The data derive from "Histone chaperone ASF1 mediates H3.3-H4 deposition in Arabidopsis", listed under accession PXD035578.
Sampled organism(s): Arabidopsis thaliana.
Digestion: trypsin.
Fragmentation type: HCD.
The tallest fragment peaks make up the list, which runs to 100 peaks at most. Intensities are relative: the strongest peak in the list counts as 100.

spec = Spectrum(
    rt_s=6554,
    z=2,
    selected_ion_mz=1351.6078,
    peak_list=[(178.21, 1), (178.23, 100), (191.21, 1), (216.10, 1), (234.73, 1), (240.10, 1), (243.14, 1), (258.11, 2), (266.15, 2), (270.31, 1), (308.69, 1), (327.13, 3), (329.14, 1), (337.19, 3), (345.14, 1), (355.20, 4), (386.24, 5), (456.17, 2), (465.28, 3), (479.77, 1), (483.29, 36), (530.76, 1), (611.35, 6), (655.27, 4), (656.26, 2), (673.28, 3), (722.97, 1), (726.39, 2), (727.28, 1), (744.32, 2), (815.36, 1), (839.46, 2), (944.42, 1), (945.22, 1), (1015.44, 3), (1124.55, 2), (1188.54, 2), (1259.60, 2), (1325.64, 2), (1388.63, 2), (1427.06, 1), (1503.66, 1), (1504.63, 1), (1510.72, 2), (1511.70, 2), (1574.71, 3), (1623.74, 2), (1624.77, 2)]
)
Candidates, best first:
  ESQEQAAAEAIADEASM(+15.99)DIDGAPPAAK [0.99]
Modifications: oxidation on M17 | Mass error: -0.5 ppm | Intensity explained: 39% | Backbone bonds with an ion: 15 of 26 | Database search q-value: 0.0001 | Measured neutral mass: 2701.201 Da
Assigned peaks: 266.15 -> internal APP, 327.13 -> b3-H2O, 337.19 -> internal APPA, 345.14 -> b3, 386.24 -> y4, 456.17 -> b4-H2O, 483.29 -> y5, 611.35 -> y7, 655.27 -> b6-H2O, 656.26 -> b6-NH3, 673.28 -> b6, 726.39 -> y8, 727.28 -> b7-NH3, 744.32 -> b7, 815.36 -> b8, 839.46 -> y9, 944.42 -> y19++, 1015.44 -> b10, 1188.54 -> y12, 1259.60 -> y13, 1388.63 -> y14, 1503.66 -> y15, 1574.71 -> y16